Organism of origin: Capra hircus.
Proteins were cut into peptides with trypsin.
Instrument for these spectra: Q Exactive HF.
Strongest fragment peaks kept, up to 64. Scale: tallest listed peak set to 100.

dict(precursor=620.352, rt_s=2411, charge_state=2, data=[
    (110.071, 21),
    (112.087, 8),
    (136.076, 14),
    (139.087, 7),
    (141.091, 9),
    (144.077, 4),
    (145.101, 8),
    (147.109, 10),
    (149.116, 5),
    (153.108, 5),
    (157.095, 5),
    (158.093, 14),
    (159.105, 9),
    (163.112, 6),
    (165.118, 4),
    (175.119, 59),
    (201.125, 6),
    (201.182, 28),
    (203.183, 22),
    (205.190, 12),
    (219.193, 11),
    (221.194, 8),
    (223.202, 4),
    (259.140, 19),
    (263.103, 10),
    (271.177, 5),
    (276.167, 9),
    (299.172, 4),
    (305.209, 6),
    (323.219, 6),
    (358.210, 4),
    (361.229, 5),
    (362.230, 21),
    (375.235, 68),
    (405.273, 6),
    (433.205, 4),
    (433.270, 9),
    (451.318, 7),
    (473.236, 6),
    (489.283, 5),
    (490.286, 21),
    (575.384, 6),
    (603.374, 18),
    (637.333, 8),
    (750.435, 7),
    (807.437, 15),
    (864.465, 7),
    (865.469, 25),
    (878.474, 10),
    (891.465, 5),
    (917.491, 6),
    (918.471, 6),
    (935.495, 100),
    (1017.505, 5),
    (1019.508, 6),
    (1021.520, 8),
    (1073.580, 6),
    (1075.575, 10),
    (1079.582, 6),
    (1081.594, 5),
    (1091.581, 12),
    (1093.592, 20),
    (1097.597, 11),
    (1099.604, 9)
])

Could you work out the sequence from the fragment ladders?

The precursor sits at m/z 620.352 with charge 2+, so the neutral mass is 1238.689 Da.

y ions, from the C-terminus, starting at water plus a proton (19.018):
y1 175.119: +156.101 = R
y2 276.167: +101.048 = T
y3 375.235: +99.068 = V
y5 637.333: +262.098 = a gap that may be D + F, or M + M (this step gives no order)
y7 807.437: +170.104 = a gap that may be A + V, or G + L/I (this step gives no order)
y8 878.474: +71.037 = A
Spacing between the final y ion and MH+: 361.22 = G with the terminal +304.21

b ladder as read from the N-terminus, with a proton (1.007) as the base:
b1 362.230: +361.223 = G with the terminal +304.21
b2 433.270: +71.040 = A
b3 490.286: +57.016 = G
b4 603.374: +113.088 = L/I
b5 750.435: +147.061 = F
b6 865.469: +115.034 = D
End of the b ladder to MH+ - H2O: 356.22 = a stretch of undetermined residues

The match is (itraq8)-GAGLFDVTR (calculated mass 1238.693 Da). Caveat: nothing in these steps tells L from I.

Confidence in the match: very strong
Fragment annotation: 112.087 (imm. R-NH3), 158.093 (y1-NH3), 175.119 (y1), 259.140 (y2-NH3), 276.167 (y2), 358.210 (y3-NH3), 362.230 (b1), 375.235 (y3), 405.273 (a2), 433.205 (int GLFD), 433.270 (b2), 473.236 (y4-NH3), 490.286 (b3), 575.384 (a4), 603.374 (b4), 637.333 (y5), 750.435 (b5), 807.437 (y7), 865.469 (b6), 878.474 (y8)